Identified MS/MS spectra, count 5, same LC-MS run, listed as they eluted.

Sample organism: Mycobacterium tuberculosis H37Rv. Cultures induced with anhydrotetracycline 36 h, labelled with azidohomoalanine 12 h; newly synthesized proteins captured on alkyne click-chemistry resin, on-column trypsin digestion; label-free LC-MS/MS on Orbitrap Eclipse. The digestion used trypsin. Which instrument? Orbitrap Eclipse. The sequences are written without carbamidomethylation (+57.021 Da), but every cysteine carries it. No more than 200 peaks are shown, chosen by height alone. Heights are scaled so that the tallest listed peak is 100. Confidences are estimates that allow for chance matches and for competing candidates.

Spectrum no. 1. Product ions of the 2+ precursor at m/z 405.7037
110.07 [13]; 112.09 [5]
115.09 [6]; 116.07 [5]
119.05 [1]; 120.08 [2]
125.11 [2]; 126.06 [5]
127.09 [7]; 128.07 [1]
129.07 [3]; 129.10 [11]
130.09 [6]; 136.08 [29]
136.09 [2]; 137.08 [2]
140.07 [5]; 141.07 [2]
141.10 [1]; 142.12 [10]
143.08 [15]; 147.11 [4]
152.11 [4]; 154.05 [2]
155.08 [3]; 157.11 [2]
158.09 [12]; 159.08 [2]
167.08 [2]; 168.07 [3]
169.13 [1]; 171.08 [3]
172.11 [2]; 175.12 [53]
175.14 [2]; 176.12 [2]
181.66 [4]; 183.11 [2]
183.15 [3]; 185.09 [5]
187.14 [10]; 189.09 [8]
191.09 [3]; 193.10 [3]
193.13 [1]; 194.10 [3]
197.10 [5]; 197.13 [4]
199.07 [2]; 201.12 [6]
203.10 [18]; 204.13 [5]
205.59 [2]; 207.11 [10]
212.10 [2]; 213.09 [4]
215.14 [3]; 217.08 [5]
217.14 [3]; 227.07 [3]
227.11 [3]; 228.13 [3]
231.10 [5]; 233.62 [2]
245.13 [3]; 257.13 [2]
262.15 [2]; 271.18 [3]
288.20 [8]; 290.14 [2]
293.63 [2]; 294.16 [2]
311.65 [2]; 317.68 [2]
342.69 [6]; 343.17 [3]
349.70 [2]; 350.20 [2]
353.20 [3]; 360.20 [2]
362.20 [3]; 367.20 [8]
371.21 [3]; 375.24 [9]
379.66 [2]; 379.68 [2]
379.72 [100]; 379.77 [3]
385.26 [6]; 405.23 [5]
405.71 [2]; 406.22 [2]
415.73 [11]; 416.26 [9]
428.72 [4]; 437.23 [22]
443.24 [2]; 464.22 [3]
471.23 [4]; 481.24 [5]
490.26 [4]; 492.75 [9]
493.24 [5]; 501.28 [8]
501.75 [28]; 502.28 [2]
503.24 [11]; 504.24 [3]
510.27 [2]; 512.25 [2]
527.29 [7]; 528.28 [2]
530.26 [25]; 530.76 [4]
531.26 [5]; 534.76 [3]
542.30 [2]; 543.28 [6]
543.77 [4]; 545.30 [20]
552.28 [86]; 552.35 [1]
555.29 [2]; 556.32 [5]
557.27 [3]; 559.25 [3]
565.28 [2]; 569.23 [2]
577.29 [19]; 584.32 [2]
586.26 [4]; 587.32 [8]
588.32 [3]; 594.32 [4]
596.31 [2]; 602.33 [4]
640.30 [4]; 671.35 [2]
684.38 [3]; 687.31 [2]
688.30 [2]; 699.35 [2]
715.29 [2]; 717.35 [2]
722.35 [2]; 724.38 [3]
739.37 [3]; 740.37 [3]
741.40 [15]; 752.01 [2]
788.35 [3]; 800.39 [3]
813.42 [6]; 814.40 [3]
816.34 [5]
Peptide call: SELNYGK
Probability: 90%
PTMs: none
Precursor mass error: +1.1 ppm
Organism: Mycobacterium tuberculosis
Residues whose order the peaks leave open: S1-E2
Fragment ions: y1 +K = 147.11, y2 +G = 204.13, y3 +Y = 367.20, y4 +N = 481.24, y5 +L = 594.32, b2 +SE = 217.08, y1-H2O = 129.10, y1-NH3 = 130.09, y4-NH3 = 464.22, y5-NH3 = 577.29, b2-H2O = 199.07, a2 = 189.09, precursor++ = 405.71, Y immonium = 136.08, Y immonium isotope = 137.08

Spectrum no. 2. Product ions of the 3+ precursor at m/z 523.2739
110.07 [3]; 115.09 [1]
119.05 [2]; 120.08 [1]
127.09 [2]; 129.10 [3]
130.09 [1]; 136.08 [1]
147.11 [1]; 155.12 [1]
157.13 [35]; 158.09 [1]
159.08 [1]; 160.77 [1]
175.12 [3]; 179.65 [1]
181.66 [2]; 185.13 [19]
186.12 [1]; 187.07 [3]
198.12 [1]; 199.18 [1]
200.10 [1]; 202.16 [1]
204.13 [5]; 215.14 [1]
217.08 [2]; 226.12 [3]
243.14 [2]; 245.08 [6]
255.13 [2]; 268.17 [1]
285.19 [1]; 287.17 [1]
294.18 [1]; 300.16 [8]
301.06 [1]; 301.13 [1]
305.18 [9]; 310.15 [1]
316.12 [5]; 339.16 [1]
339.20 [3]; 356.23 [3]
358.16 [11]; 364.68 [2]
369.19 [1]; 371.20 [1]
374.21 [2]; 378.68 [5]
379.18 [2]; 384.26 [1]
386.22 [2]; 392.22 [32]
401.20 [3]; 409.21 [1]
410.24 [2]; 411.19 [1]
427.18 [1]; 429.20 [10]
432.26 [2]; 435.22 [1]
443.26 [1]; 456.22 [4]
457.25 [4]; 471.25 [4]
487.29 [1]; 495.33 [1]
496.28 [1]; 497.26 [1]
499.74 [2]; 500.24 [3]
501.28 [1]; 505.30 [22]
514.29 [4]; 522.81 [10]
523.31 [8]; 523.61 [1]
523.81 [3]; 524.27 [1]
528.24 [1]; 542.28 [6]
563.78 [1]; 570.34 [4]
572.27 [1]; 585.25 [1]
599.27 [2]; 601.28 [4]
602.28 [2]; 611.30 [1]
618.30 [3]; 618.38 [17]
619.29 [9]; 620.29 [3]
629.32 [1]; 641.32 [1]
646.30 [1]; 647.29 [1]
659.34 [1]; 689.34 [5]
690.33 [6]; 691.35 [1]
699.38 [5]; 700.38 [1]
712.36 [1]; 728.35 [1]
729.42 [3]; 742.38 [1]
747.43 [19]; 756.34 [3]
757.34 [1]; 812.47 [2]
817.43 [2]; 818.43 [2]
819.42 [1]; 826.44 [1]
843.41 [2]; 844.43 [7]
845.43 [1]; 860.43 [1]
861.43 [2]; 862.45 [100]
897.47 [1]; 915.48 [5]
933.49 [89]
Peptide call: RPSDYHLELAGPGR
Probability: 90%
PTMs: none
Precursor mass error: +6.1 ppm
Organism: Mycobacterium tuberculosis
Residues whose order the peaks leave open: R1-D4, G11-G13
Fragment ions: y1 +R = 175.12, y4 +GPG = 386.22, y5 +A = 457.25, y6 +L = 570.34, y7 +E = 699.38, y8 +L = 812.47, b4 = 456.22, b5 +Y = 619.29, b5++ = 310.15, b6 +H = 756.34, b6++ = 378.68, b7++ +L = 435.22, b8++ +E = 499.74, y1-NH3 = 158.09, y4-NH3 = 369.19, b5-H2O = 601.28, b11-H2O++ = 611.30, a6 = 728.35, H immonium = 110.07, Y immonium = 136.08, b6++ isotope = 379.18, b5-H2O isotope = 602.28, b5 isotope = 620.29, y7 isotope = 700.38
Probable second peptide in the scan: IADELISTGK, charge 2, m/z 523.79; its peaks: y1 = 147.11, b2 = 185.13, y2 = 204.13, b3 = 300.16, y3 = 305.18, y4 = 392.22, b4 = 429.20, y5 = 505.30, b5 = 542.28, y6 = 618.38, y7 = 747.43, y8 = 862.45, y9 = 933.49

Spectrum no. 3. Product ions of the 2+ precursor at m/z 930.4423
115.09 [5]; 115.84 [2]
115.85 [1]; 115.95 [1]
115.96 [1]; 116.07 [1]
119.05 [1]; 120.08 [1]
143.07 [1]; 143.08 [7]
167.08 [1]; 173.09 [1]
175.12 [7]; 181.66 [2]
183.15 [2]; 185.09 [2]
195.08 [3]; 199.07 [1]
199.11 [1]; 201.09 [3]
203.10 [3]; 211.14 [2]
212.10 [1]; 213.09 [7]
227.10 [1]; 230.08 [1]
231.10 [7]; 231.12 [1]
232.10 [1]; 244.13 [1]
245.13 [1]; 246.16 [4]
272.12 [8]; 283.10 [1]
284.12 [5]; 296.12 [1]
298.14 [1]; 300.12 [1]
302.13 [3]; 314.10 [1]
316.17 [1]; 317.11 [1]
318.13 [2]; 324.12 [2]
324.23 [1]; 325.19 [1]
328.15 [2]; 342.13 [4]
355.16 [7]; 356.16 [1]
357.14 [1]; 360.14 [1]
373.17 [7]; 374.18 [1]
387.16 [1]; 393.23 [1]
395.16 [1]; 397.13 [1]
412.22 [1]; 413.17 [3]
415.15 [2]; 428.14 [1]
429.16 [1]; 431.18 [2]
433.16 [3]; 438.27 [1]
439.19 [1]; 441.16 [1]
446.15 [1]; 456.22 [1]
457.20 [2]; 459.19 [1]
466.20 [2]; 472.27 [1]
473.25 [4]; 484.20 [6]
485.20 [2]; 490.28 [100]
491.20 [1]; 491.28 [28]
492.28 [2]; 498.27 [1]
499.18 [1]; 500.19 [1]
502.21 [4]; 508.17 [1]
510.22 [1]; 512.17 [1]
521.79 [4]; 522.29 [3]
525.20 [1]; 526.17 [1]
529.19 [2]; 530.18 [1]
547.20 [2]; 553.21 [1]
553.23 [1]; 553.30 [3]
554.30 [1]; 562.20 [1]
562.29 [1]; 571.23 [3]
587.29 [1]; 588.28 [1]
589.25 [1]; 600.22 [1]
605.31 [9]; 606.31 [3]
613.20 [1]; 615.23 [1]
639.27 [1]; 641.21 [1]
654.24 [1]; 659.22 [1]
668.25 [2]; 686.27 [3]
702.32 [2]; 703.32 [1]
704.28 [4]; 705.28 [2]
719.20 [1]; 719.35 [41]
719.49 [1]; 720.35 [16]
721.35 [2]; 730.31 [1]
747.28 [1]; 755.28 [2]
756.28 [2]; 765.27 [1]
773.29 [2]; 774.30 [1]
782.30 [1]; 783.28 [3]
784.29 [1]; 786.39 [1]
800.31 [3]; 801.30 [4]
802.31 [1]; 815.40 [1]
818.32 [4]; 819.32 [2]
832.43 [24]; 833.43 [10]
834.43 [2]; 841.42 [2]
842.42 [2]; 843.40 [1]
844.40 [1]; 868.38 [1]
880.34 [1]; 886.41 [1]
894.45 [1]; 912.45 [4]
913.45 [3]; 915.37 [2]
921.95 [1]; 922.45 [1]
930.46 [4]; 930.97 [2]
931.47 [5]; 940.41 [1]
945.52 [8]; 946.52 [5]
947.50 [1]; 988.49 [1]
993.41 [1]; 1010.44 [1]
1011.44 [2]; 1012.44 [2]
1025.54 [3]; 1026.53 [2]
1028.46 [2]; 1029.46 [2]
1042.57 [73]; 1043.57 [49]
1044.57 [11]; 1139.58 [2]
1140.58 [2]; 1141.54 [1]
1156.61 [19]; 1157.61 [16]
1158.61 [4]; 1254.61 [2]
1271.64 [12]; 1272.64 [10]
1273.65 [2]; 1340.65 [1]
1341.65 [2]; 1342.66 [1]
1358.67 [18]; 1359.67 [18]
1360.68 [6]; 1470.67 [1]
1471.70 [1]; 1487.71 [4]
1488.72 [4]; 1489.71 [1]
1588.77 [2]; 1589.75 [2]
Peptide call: AAETESDNPLINDPFAR
Probability: 99%
PTMs: none
Precursor mass error: +0.2 ppm
Organism: Mycobacterium tuberculosis
Residues whose order the peaks leave open: none
Fragment ions: y1 +R = 175.12, y2 +A = 246.16, y3 +F = 393.23, y4 +P = 490.28, y5 +D = 605.31, y6 +N = 719.35, y7 +I = 832.43, y8 +L = 945.52, y9 +P = 1042.57, y9++ = 521.79, y10 +N = 1156.61, y11 +D = 1271.64, y12 +S = 1358.67, y13 +E = 1487.71, y14 +T = 1588.77, b2 +AA = 143.08, b3 +E = 272.12, b4 +T = 373.17, b5 +E = 502.21, b6 +S = 589.25, b7 +D = 704.28, b8 +N = 818.32, b9 +P = 915.37, b10 +L = 1028.46, b11 +I = 1141.54, y4-H2O = 472.27, y4-NH3 = 473.25, y5-H2O = 587.29, y5-NH3 = 588.28, y6-NH3 = 702.32, y7-NH3 = 815.40, y9-NH3 = 1025.54, y10-NH3 = 1139.58, y11-NH3 = 1254.61, y12-H2O = 1340.65, y12-NH3 = 1341.65, y16-NH3++ = 886.41, b4-H2O = 355.16, b5-H2O = 484.20, b6-H2O = 571.23, b7-H2O = 686.27, b8-H2O = 800.31, b10-H2O = 1010.44, b10-NH3 = 1011.44, a2 = 115.09, a3 = 244.13, int(AE-CO) = 173.09, int(PL-CO) = 183.15, int(DP-CO) = 185.09, int(AE) = 201.09, int(ET-CO) = 203.10, int(PL) = 211.14, int(NP) = 212.10, int(DP) = 213.09, int(DN) = 230.08, int(ET) = 231.10, int(PF) = 245.13, int(AET-H2O) = 284.12, int(TES-H2O) = 300.12, int(AET) = 302.13, int(PFA) = 316.17, int(SDN) = 317.11, int(TES) = 318.13, int(PLI) = 324.23, int(NPL) = 325.19, int(ETE-H2O) = 342.13, int(ETE) = 360.14, int(AETE) = 431.18, int(TESD) = 433.16, int(ESDN) = 446.15, int(PLIND) = 553.30, F immonium = 120.08, int(ET) isotope = 232.10, b4 isotope = 374.18, b5-H2O isotope = 485.20, y4 isotope = 491.28, y4 2nd isotope = 492.28, y9++ isotope = 522.29, int(PLIND) isotope = 554.30, y5 isotope = 606.31, y6-NH3 isotope = 703.32, b7 isotope = 705.28, y6 isotope = 720.35, y6 2nd isotope = 721.35, b8 isotope = 819.32, y7 isotope = 833.43, y7 2nd isotope = 834.43, y8 isotope = 946.52, b10-NH3 isotope = 1012.44, b10 isotope = 1029.46, y9 isotope = 1043.57, y9 2nd isotope = 1044.57, y10-NH3 isotope = 1140.58, y10 isotope = 1157.61, y10 2nd isotope = 1158.61, y11 isotope = 1272.64, y11 2nd isotope = 1273.65, y12-NH3 isotope = 1342.66, y12 isotope = 1359.67, y12 2nd isotope = 1360.68, y13 isotope = 1488.72

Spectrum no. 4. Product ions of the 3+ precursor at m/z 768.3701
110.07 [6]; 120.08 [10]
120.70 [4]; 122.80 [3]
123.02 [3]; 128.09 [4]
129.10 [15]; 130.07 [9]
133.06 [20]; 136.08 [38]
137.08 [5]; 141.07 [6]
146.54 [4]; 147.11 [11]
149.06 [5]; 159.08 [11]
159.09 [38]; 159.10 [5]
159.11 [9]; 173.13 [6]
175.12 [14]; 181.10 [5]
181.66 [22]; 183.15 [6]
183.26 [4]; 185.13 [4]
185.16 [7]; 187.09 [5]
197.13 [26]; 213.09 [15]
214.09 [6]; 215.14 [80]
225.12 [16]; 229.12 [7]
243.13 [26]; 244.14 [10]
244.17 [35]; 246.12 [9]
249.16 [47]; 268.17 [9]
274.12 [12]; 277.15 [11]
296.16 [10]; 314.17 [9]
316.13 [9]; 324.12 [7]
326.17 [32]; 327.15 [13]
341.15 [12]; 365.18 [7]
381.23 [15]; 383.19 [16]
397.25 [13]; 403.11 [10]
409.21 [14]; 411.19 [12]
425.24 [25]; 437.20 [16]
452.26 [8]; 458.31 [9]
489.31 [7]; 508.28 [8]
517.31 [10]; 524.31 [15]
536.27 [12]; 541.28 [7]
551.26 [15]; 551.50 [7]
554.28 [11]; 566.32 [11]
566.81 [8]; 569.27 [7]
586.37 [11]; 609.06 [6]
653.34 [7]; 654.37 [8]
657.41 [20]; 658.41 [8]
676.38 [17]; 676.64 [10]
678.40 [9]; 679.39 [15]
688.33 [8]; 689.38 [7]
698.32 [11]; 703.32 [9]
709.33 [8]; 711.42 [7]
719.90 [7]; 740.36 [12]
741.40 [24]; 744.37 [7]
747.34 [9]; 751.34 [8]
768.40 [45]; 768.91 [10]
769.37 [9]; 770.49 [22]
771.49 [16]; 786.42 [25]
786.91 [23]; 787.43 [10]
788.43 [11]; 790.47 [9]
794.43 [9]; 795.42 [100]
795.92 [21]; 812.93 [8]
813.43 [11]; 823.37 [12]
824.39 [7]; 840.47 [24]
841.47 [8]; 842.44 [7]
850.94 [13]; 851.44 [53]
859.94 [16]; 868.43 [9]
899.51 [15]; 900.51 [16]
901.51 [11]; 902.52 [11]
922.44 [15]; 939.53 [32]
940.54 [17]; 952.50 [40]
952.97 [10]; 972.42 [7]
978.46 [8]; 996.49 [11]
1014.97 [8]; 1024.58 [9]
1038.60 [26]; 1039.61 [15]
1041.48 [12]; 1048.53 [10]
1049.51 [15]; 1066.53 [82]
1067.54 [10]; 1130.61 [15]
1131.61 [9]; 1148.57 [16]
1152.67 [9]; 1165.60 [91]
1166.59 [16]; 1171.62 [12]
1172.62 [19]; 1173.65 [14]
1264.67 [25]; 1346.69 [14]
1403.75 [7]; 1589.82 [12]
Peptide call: YLDDGDWDGDIVVVSHSAAIR
Probability: 90%
PTMs: none
Precursor mass error: +0.8 ppm
Organism: Mycobacterium tuberculosis
Residues whose order the peaks leave open: Y1-L2, D3-D6, D8-I11, S17-I20
Fragment ions: y1 +R = 175.12, y5 = 517.31, y6 +H = 654.37, y7 +S = 741.40, y8 +V = 840.47, y9 +V = 939.53, y10 +V = 1038.60, y14++ = 719.90, y15++ +W = 812.93, b2 +YL = 277.15, a2 = 249.16, H immonium = 110.07, Y immonium = 136.08, W immonium = 159.09, Y immonium isotope = 137.08, y15++ isotope = 813.43, y8 isotope = 841.47, y9 isotope = 940.54, y10 isotope = 1039.61

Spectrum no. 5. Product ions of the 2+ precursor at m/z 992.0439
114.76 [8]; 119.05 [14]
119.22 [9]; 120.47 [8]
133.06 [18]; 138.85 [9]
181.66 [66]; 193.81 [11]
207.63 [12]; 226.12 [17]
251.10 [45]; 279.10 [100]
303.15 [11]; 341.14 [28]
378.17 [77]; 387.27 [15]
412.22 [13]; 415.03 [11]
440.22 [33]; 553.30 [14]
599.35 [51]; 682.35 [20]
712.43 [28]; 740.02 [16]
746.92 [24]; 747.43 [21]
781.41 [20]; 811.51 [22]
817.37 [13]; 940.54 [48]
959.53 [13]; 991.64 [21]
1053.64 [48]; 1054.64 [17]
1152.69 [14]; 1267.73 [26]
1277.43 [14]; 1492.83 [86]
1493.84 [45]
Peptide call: DYVIPQDVIEVIPDVLR
Probability: 99%
PTMs: none
Precursor mass error: +0.4 ppm
Organism: Mycobacterium tuberculosis
Residues whose order the peaks leave open: D1-Y2, P5-Q6, P13-D14, V15-R17
Fragment ions: y3 +VLR = 387.27, y5 +PD = 599.35, y6 +I = 712.43, y7 +V = 811.51, y8 +E = 940.54, y9 +I = 1053.64, y10 +V = 1152.69, y11 +D = 1267.73, y13 +PQ = 1492.83, y13++ = 746.92, b2 +DY = 279.10, b3 +V = 378.17, a2 = 251.10, int(PQ) = 226.12, int(PQD) = 341.14, int(PQDV) = 440.22, int(PQDVI) = 553.30, y13++ isotope = 747.43, y9 isotope = 1054.64, y13 isotope = 1493.84